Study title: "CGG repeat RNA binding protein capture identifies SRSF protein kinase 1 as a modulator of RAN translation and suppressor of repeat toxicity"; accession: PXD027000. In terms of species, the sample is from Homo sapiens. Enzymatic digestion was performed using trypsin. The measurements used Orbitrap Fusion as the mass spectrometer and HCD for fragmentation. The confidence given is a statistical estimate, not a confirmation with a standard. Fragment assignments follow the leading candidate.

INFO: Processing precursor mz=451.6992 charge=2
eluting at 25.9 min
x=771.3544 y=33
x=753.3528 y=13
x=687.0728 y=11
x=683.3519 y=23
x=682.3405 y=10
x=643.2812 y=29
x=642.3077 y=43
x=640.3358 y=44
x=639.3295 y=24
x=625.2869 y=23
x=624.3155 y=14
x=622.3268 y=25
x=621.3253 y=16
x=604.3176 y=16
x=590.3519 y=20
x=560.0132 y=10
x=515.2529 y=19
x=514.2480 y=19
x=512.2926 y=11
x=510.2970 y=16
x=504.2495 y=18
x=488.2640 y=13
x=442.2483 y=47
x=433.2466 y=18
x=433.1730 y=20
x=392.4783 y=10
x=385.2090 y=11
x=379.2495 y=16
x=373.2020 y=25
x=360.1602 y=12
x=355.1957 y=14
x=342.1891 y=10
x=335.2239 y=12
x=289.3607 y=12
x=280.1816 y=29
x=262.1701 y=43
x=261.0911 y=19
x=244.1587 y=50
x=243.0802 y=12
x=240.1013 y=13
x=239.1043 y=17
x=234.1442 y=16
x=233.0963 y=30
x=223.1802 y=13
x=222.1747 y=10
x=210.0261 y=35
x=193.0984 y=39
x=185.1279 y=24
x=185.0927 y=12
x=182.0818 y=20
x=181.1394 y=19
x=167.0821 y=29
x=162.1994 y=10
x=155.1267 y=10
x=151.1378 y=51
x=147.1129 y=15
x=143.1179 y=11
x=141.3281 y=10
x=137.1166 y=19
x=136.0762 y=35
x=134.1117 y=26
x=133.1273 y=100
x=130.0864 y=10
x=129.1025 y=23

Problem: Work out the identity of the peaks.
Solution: [(185.1279, "y1+ +R[Label:13C(6)15N(4)]"), (385.2090, "y3+ +AE"), (514.2480, "y4+ +E"), (642.3077, "y5+ +Q"), (771.3544, "y6+ +E"), (261.0911, "b2+ +ME"), (625.2869, "y5-NH3+"), (753.3528, "y6-H2O+"), (243.0802, "b2-H2O+"), (233.0963, "a2+")]

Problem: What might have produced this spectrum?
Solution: MEQEAER[Label:13C(6)15N(4)], probability 0.99